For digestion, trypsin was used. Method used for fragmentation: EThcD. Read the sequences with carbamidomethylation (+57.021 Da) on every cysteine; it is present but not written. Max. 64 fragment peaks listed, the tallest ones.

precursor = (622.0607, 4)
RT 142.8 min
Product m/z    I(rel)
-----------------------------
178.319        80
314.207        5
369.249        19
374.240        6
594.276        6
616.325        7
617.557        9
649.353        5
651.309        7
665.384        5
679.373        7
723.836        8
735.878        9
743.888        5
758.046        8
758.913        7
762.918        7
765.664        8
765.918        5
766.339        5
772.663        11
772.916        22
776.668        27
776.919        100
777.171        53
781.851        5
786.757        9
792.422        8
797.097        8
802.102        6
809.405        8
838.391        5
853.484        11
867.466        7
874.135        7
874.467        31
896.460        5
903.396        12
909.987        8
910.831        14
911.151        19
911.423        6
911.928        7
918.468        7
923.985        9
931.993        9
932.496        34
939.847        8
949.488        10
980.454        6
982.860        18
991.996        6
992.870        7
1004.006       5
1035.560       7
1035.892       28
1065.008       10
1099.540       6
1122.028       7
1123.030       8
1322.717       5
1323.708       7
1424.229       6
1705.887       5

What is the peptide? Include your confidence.
VDGSQFDHLFAPDEVFHIGNLK
Estimated probability: 99%

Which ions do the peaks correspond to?
374.240  y_3
617.557  parent-18^4+
651.309  c_6
665.384  z_6
723.836  c_13^2+
735.878  z_13^2+
743.888  y_13^2+
766.339  c_7
792.422  z_14^2+
903.396  c_8
911.423  c_16^2+
911.928  c_16^2+ isotope
918.468  z_16^2+
991.996  z_17^2+
1065.008  c_19^2+
1099.540  z_19^2+
1122.028  c_20^2+

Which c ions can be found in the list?
c6, c7, c8, c13, c16, c19 and c20.

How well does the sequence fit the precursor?
Theoretical m/z 622.0591; mass error +2.5 ppm.

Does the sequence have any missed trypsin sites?
Missed sites: 0.